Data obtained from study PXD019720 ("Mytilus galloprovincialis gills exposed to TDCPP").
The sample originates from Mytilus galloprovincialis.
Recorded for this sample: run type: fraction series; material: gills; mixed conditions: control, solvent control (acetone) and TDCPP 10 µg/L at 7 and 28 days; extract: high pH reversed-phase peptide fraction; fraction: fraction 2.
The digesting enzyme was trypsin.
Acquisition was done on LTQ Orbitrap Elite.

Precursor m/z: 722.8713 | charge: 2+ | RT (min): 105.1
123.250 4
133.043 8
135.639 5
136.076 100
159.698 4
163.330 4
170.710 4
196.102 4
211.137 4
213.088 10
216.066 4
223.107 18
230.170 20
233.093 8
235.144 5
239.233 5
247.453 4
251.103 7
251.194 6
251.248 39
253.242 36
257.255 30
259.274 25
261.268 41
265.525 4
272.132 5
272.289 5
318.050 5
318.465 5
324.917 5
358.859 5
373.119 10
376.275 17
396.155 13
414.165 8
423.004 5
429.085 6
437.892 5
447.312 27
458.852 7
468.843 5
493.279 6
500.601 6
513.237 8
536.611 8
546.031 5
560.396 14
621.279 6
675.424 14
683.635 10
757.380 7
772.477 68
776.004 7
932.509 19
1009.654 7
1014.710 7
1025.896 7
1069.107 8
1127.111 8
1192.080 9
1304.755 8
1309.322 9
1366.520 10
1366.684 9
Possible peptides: {"YSYVC(cam)PDIAK(tmt)": "99%"}
Monoisotopic mass: 1443.7271 Da | Mass error: +0.7 ppm | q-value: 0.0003 | Source protein: Actin-related protein 3 (MGAL_10B075823, A0A8B6HDJ4) | Protein positions: 238-247 | Protein's organism: Mytilus galloprovincialis
Ion assignments:
123.250 4 unassigned
133.043 8 imm C(cam)
135.639 5 unassigned
136.076 100 imm Y
159.698 4 unassigned
163.330 4 unassigned
170.710 4 unassigned
196.102 4 unassigned
211.137 4 unassigned
213.088 10 internal-PD
216.066 4 unassigned
223.107 18 a2+
230.170 20 cleaved tag
233.093 8 b2-H2O+
235.144 5 unassigned
239.233 5 unassigned
247.453 4 unassigned
251.103 7 b2+
251.194 6 unassigned
251.248 39 unassigned
253.242 36 unassigned
257.255 30 unassigned
259.274 25 unassigned
261.268 41 unassigned
265.525 4 unassigned
272.132 5 unassigned
272.289 5 unassigned
318.050 5 unassigned
318.465 5 unassigned
324.917 5 unassigned
358.859 5 unassigned
373.119 10 internal-C(cam)PD
376.275 17 y1+
396.155 13 b3-H2O+
414.165 8 b3+
423.004 5 unassigned
429.085 6 unassigned
437.892 5 unassigned
447.312 27 y2+
458.852 7 unassigned
468.843 5 unassigned
493.279 6 unassigned
500.601 6 unassigned
513.237 8 b4+
536.611 8 unassigned
546.031 5 unassigned
560.396 14 y3+
621.279 6 unassigned
675.424 14 y4+
683.635 10 unassigned
757.380 7 unassigned
772.477 68 y5+
776.004 7 unassigned
932.509 19 y6+
1009.654 7 unassigned
1014.710 7 unassigned
1025.896 7 unassigned
1069.107 8 unassigned
1127.111 8 unassigned
1192.080 9 unassigned
1304.755 8 unassigned
1309.322 9 unassigned
1366.520 10 unassigned
1366.684 9 unassigned